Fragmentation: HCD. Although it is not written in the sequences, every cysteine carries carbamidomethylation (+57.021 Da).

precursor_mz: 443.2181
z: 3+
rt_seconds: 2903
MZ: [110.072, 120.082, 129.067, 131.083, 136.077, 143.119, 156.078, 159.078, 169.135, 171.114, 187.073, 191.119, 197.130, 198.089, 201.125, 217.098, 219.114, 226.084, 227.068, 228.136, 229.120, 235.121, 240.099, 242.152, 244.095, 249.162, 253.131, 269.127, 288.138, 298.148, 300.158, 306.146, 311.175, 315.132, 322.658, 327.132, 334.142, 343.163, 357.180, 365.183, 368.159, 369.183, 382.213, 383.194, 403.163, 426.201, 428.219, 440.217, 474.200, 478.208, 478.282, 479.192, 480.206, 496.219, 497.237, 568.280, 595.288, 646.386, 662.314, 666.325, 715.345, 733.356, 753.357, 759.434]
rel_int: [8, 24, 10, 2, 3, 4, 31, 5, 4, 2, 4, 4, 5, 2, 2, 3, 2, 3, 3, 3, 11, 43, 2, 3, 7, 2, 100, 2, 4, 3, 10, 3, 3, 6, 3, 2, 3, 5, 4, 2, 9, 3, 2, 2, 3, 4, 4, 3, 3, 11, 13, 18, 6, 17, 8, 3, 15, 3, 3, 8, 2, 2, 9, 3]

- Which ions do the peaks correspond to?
  156.078 y1, 253.131 y2, 368.159 y3, 496.219 y4, 595.288 y5, 298.148 y5^2, 666.325 y6, 753.357 y7, 129.067 b2, 242.152 b3, 357.180 b4, 428.219 b5, 662.314 b7, 733.356 b8, 235.121 y2-H2O, 478.208 y4-H2O, 479.192 y4-NH3, 240.099 y4-NH3^2, 715.345 b8-H2O, 131.083 internal SA-CO, 143.119 internal AV-CO, 159.078 internal SA, 171.114 internal AV, 187.073 internal DA, 191.119 internal AF-CO, 201.125 internal LD-CO, 219.114 internal AF, 228.136 internal VQ, 229.120 internal LD, 244.095 internal QD, 288.138 internal AFS-H2O, 300.158 internal ALD, 306.146 internal AFS, 334.142 internal DAF, 343.163 internal VQD, 440.217 internal VQDP, 110.072 H immonium, 120.082 F immonium

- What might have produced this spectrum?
  1. GALDAFSAVQDPH, 99%

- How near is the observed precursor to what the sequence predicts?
  The theoretical m/z is 443.2141, which gives an error of +9.1 ppm.

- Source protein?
  Neutrophil cytosol factor 2 (NCF2, P19878), residues 24 to 36.

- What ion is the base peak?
  m/z 253.131 is labelled y2, which refers to the last 2 residues (PH), charge 1+.

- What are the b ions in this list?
  b2, b3, b4, b5, b7 and b8.